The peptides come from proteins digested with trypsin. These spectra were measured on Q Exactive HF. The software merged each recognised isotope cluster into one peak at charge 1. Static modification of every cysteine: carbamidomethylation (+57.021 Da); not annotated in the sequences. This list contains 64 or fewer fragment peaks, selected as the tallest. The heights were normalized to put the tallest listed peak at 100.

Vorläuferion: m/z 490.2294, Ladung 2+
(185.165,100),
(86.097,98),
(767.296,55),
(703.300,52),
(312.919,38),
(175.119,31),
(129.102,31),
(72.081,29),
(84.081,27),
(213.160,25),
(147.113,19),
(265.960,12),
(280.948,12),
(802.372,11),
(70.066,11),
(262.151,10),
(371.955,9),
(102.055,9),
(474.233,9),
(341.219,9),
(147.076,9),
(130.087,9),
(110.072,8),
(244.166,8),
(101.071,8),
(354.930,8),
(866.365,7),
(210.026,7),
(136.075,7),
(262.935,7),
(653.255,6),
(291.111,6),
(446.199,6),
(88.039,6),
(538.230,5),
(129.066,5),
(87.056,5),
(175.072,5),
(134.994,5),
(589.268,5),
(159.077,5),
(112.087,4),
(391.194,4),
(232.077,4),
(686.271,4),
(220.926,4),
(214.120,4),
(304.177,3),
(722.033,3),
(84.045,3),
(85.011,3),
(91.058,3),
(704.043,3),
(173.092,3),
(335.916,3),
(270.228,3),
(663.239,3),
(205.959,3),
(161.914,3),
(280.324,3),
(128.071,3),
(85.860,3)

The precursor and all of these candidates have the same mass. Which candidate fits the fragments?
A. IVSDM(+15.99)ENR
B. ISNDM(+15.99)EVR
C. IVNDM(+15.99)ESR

Choice C, IVNDM(+15.99)ESR. Matching the b and y ions to the spectrum gives 4 for A, 2 for B and 9 for C.

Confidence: near certain, 99%
Fragment matches:
ion	m/z
y1+ +R	175.119
y2+ +S	262.151
y3+ +E	391.194
y4+ +M(+15.99)	538.230
y5+ +D	653.255
y6+ +N	767.296
y7+ +V	866.365
b2+ +IV	213.160
b5+ +NDM(+15.99)	589.268
y4-CH4SO+	474.233
y6-CH4SO+	703.300
y7-CH4SO+	802.372
a2+	185.165
int(VN)	214.120
immonium V	72.081
immonium E-H2O	84.045
immonium L/I	86.097
immonium N	87.056
immonium D	88.039
immonium E	102.055
immonium R-NH3	112.087